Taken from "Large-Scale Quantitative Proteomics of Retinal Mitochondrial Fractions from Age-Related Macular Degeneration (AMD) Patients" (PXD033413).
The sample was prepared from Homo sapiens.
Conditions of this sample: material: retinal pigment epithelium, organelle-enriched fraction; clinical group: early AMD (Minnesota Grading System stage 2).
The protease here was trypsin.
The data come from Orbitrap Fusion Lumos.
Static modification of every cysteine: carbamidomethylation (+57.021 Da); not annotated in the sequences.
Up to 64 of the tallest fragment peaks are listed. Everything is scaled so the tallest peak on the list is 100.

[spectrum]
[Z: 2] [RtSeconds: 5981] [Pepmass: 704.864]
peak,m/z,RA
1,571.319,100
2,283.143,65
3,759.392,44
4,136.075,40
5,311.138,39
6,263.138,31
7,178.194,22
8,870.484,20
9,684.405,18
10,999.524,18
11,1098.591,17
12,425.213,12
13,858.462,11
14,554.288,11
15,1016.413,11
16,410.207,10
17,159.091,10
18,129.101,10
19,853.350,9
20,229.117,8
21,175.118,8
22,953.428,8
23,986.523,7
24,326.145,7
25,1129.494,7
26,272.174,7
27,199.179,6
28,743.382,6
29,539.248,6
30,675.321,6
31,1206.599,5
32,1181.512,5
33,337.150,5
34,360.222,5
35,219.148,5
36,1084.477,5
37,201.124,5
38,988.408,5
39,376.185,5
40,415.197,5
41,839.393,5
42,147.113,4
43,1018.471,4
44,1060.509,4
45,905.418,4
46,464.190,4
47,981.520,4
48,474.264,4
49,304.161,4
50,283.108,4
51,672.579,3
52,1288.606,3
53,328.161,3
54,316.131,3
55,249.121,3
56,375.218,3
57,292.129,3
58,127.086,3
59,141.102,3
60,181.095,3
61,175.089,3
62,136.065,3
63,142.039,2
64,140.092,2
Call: YFVEWIPNNVK, probability 99%
Modified residues: none | Calculated monoisotopic mass: 1407.7187 Da | Cleavage: one end was not made by the enzyme | Order not shown by the fragments: Y1-F2, N9-V10
Assigned peaks: 147.113 is y1+ +K, 360.222 is y3+ +NV, 474.264 is y4+ +N, 571.319 is y5+ +P, 684.405 is y6+ +I, 870.484 is y7+ +W, 999.524 is y8+ +E, 1098.591 is y9+ +V, 311.138 is b2+ +YF, 410.207 is b3+ +V, 539.248 is b4+ +E, 129.101 is y1-H2O+, 554.288 is y5-NH3+, 981.520 is y8-H2O+, 283.143 is a2+, 201.124 is VE-CO internal, 229.117 is VE internal, 316.131 is EW internal, 326.145 is PNN internal, 328.161 is NNV internal, 376.185 is FVE internal, 415.197 is VEW internal, 425.213 is PNNV internal, 136.075 is Y immonium, 159.091 is W immonium